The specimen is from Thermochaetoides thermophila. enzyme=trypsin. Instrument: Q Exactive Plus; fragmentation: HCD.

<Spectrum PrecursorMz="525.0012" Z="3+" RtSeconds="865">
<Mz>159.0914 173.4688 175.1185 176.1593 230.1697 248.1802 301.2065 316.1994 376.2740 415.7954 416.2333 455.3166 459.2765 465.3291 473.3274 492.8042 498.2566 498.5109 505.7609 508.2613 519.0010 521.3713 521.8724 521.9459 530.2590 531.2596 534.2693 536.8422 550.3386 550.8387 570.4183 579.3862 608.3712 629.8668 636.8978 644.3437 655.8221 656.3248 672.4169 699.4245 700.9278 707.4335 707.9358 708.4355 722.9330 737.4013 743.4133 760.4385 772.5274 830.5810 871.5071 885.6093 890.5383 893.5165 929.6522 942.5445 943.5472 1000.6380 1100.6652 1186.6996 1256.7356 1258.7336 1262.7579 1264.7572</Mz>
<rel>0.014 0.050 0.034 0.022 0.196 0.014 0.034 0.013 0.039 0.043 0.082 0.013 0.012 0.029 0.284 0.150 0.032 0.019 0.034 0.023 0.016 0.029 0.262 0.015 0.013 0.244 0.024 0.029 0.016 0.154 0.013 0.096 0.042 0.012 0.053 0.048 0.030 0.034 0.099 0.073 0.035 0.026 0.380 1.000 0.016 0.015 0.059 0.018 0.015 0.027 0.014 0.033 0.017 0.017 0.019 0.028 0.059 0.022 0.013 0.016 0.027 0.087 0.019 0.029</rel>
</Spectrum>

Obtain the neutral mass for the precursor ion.
1571.982 Da; that is (m/z − 1.00728) times 3.

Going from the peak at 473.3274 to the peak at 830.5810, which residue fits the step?
Gap of 357.2536 observed, consistent with residue mass 357.2579 for lysine (K) with a TMT 6/10/11-plex tag.

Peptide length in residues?
8 residues long.

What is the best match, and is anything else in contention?
(tmt)-ADDIVK(tmt)PK(tmt), near certain

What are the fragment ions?
tag ion 230.17, b1 301.21, y1 376.27, y3^2+ 415.80, b2 416.23, y2-H2O 455.32, y4^2+ 465.33, y2 473.33, precursor-H2O^3+ 519.00, y5^2+ 521.87, b3 531.26, b6^2+ 550.84, IVK(tmt) internal 570.42, y6^2+ 579.39, y7^2+ 636.90, b4 644.34, b5 743.41, y3 830.58, y4 929.65, b6 1100.67

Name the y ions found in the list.
y1, y2, y3, y4, y5, y6 and y7.

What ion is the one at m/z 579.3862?
mz=579.3862; ion=y6^2+; description=the last 6 residues (DIVKPK), charge 2+